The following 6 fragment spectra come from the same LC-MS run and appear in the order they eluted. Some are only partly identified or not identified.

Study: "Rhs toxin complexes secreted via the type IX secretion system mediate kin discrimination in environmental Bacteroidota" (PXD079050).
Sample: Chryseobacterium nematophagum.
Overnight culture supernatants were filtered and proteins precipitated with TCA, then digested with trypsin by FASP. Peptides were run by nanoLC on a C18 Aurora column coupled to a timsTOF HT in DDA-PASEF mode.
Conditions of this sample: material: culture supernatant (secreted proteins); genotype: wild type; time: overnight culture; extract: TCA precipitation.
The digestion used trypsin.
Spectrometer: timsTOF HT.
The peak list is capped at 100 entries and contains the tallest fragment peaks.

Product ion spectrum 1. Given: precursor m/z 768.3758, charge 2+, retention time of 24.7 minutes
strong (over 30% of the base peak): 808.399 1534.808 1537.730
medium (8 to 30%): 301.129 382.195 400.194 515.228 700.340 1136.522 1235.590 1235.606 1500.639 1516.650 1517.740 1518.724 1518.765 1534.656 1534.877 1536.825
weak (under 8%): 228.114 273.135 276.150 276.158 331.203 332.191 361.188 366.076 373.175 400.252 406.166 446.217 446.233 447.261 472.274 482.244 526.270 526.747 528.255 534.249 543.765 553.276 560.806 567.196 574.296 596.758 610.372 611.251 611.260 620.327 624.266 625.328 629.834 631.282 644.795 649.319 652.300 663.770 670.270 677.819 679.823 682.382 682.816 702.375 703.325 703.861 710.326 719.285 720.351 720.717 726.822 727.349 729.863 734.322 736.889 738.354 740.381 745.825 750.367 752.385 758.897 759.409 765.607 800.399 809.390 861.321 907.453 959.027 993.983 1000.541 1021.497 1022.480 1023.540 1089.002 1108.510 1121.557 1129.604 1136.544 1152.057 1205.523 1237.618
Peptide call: HYVN[+0.9840]NVAYQN[+0.9840]GVR (85%); or another sequence or form (15%)
Modified residues: deamidation on N4 and deamidation on N10 | Formula: C67H98N20O22 | Calculated mass: 1534.7165 Da | Bond coverage: 8 of 12
Ions assigned: 273.135 -> a2 | 301.129 -> b2 | 331.203 -> y3 | 400.194 -> b3 | 446.233 -> y4 | 515.228 -> b4 | 574.296 -> y5 | 611.260 -> b5-H2O | 710.326 -> b6-H2O | 808.399 -> y7 | 907.453 -> y8 | 1021.497 -> y9 | 1136.544 -> y10 | 1205.523 -> b10 | 1235.606 -> y11

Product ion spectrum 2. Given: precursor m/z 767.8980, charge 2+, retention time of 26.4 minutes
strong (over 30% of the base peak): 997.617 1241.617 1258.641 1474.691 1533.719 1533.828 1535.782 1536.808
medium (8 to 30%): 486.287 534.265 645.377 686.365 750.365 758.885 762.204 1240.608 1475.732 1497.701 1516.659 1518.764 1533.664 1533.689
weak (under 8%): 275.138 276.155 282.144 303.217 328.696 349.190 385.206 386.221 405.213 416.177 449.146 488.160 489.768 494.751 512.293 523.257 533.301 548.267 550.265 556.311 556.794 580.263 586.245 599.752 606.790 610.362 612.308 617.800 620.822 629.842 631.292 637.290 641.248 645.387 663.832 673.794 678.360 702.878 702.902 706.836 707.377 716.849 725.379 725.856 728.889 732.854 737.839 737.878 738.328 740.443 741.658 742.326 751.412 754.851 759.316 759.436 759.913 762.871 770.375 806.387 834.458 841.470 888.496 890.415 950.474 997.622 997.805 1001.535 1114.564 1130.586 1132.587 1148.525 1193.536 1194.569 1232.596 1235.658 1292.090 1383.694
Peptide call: YIQENQ[+0.9840]LENVKR (60%); or YIQEN[+0.9840]QLENVKR (25%); or another sequence or form (15%)
Ions assigned under the best match: 303.217 -> y2 | 405.213 -> b3 | 534.265 -> b4 | 556.794 -> y9-H2O++ | 620.822 -> y10-H2O++ | 645.377 -> y5 | 686.365 -> y11++ | 740.443 -> y6-H2O | 758.885 -> precursor-H2O++ | 759.316 -> b6-H2O | 890.415 -> b7 | 1001.535 -> y8 | 1130.586 -> y9 | 1232.596 -> b10 | 1240.608 -> y10-H2O | 1241.617 -> y10-NH3 | 1258.641 -> y10

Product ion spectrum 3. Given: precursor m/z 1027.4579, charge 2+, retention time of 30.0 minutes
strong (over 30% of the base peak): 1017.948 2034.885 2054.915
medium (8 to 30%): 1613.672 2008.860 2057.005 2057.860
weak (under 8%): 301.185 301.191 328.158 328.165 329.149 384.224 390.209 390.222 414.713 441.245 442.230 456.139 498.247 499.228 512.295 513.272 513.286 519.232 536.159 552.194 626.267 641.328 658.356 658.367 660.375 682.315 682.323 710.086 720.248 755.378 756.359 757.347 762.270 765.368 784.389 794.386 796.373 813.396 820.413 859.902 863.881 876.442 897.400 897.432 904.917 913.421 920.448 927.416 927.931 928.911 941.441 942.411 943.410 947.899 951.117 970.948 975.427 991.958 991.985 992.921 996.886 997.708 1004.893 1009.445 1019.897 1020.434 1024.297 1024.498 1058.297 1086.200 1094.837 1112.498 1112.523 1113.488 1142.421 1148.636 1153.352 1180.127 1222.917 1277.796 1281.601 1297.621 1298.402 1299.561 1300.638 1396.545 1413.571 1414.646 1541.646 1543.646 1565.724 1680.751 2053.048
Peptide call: AQ[+0.9840]QIAQNGESQ[+0.9840]NTYEGWK (35%); or AQQ[+0.9840]IAQNGESQ[+0.9840]NTYEGWK (20%); or AQQIAQ[+0.9840]NGESQ[+0.9840]NTYEGWK (15%); or another sequence or form (30%)
Ions assigned under the best match: 329.149 -> b3 | 390.209 -> y3 | 442.230 -> b4 | 513.272 -> b5 | 641.328 -> b6 | 682.323 -> y5 | 755.378 -> b7 | 765.368 -> y6-H2O | 794.386 -> b8-H2O | 897.400 -> y7 | 927.416 -> y16++ | 941.441 -> b9 | 991.958 -> y17++ | 1009.445 -> y8-NH3 | 1113.488 -> y9 | 1299.561 -> y11 | 1396.545 -> y12-NH3 | 1413.571 -> y12 | 1541.646 -> y13

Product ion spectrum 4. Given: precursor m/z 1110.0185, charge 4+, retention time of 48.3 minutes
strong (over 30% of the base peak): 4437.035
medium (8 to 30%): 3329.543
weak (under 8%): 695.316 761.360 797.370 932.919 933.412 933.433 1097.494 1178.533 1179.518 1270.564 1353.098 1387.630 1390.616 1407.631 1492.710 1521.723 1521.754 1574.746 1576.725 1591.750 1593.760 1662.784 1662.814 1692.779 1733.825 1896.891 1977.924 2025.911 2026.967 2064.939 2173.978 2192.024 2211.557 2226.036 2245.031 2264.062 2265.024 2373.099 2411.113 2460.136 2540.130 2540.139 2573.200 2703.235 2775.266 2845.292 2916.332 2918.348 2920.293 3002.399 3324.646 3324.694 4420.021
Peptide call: RPN[+0.9840]GYNQSNFTQIAAAYEFAQSIGDYSTNSPNHHGTPPQR (30%); or RPNGYNQSNFTQIAAAYEFAQSIGDYSTNSPNHHGTPPQR as its M+1 isotope (25%); or RPNGYNQSNFTQ[+0.9840]IAAAYEFAQSIGDYSTNSPNHHGTPPQR (10%); or RPNGYNQ[+0.9840]SNFTQIAAAYEFAQSIGDYSTNSPNHHGTPPQR (5%); or another sequence or form (30%)
Ions assigned under the best match: 761.360 -> b13++ | 932.919 -> y17++ | 1178.533 -> b21-NH3++ | 1179.518 -> b10 | 1270.564 -> y23++ | 1387.630 -> y25++ | 1390.616 -> b12-H2O | 1521.723 -> b13 | 1574.746 -> b14-H2O | 1692.779 -> y15 | 1977.924 -> y18 | 2025.911 -> y37-H2O++ | 2064.939 -> y19 | 2173.978 -> b19 | 2245.031 -> b20 | 2264.062 -> y21 | 2373.099 -> b21 | 2411.113 -> y22 | 2460.136 -> b22 | 2540.139 -> y23 | 2573.200 -> b23 | 2703.235 -> y24 | 2845.292 -> y26 | 2916.332 -> y27 | 4437.035 -> precursor

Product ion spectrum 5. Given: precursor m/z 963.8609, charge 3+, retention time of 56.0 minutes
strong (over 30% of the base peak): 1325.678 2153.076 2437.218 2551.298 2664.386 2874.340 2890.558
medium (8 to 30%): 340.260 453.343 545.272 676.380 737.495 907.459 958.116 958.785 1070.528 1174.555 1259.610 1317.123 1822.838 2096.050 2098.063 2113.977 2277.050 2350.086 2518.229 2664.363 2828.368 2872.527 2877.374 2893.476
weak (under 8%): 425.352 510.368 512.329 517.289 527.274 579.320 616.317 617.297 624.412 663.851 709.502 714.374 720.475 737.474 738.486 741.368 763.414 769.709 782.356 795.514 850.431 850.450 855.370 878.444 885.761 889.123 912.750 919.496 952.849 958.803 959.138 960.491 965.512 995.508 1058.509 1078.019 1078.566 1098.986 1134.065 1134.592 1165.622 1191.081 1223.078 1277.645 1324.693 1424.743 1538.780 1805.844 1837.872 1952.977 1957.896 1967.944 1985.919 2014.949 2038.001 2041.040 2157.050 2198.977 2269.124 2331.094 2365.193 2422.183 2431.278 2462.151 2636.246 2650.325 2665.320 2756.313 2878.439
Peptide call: IIILGNLGGSNWINVPNN[+0.9840]GRVEVGPTGK (40%); or IIILGNLGGSNWINVPN[+0.9840]NGRVEVGPTGK (15%); or another sequence or form (45%)
Ions assigned under the best match: 340.260 -> b3 | 425.352 -> a4 | 453.343 -> b4 | 510.368 -> b5 | 624.412 -> b6 | 709.502 -> a7 | 720.475 -> b7-NH3 | 737.495 -> b7 | 919.496 -> y17++ | 1325.678 -> y13 | 1424.743 -> y14 | 1538.780 -> y15 | 2096.050 -> y20 | 2153.076 -> y21 | 2431.278 -> b23 | 2437.218 -> y24

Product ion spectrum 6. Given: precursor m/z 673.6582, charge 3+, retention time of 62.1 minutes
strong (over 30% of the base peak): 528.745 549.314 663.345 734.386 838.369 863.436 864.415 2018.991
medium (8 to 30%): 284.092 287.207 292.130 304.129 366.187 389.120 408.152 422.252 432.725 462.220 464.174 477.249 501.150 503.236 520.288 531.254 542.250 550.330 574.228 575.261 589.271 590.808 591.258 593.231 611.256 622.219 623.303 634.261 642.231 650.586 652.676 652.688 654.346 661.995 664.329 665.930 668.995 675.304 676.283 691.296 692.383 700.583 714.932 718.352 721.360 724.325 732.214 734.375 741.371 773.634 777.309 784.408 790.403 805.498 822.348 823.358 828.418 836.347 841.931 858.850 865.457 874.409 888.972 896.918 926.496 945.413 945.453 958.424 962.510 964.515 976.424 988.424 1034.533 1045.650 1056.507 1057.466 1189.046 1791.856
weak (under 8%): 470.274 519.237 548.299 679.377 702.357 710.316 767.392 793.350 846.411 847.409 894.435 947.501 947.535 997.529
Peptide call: NDAYQVFFAVEAN[+0.9840]GAFVR (15%); or NDAYQVFFAVEANGAFVR as its M+1 isotope (15%); or NDAYQ[+0.9840]VFFAVEANGAFVR (5%); or another sequence or form (65%)
Ions assigned under the best match: 284.092 -> b3-NH3 | 464.174 -> b4 | 549.314 -> y5 | 574.228 -> b5-H2O | 664.329 -> y6 | 691.296 -> b6 | 718.352 -> y7-NH3 | 838.369 -> b7 | 846.411 -> y8-H2O | 847.409 -> y8-NH3 | 864.415 -> y8 | 945.453 -> y9-H2O | 1034.533 -> y10